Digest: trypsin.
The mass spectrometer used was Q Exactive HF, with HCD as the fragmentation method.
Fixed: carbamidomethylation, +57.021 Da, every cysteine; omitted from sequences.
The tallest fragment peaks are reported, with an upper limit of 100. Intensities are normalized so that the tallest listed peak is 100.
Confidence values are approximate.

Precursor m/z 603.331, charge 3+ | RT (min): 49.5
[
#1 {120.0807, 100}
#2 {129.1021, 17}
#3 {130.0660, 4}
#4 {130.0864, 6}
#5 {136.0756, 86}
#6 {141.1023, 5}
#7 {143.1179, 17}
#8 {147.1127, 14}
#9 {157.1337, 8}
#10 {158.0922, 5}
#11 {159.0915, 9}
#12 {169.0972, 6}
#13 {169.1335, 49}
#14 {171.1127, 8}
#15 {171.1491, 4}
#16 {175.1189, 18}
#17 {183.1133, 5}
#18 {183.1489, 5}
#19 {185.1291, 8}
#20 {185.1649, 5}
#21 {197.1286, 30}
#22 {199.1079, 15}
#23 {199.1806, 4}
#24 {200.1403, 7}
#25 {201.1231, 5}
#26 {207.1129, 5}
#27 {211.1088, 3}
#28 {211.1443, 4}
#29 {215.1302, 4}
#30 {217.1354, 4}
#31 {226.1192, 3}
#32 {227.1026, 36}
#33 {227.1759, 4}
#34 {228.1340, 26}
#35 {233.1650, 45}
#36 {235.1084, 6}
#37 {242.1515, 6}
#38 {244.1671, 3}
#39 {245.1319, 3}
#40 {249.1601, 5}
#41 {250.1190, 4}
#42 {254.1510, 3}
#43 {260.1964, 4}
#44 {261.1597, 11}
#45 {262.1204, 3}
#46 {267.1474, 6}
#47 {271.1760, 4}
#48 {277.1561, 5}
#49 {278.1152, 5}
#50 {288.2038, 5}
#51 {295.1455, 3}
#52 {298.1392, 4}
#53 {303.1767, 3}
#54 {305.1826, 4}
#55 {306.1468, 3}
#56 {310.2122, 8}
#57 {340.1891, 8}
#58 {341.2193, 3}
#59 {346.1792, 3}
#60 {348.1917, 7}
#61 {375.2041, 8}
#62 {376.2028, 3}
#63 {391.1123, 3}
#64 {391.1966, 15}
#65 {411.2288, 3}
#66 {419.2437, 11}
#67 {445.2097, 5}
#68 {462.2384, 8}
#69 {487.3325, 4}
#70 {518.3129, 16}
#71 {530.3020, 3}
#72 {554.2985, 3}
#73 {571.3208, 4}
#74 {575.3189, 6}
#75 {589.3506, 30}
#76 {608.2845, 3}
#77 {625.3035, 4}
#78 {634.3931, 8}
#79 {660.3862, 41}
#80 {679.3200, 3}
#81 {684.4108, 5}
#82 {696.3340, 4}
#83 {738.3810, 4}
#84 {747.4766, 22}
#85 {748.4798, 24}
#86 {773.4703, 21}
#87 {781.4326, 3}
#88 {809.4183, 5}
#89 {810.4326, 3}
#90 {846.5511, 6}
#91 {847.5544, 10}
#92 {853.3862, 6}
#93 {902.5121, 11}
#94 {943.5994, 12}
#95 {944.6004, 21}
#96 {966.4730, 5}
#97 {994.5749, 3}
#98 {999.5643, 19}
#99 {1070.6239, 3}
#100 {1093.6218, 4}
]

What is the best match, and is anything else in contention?
INYLAYAPEIAAVMLR, probability 99%

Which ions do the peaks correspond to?
136.08,immonium Y
158.09,y1-NH3
175.12,y1
200.14,a2
211.11,b2-NH3
228.13,b2
242.15,internal AAV
271.18,y2-NH3
288.20,y2
298.14,internal APE
306.15,internal AYA
340.19,internal PEI
348.19,internal YLA
391.20,b3
419.24,y3
462.24,internal NYLA
518.31,y4
575.32,b5
589.35,y5
660.39,y6
738.38,b6
773.47,y7
809.42,b7
902.51,y8
999.56,y9

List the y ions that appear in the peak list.
y1, y2, y3, y4, y5, y6, y7, y8 and y9.

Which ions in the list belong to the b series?
b2, b3, b5, b6 and b7.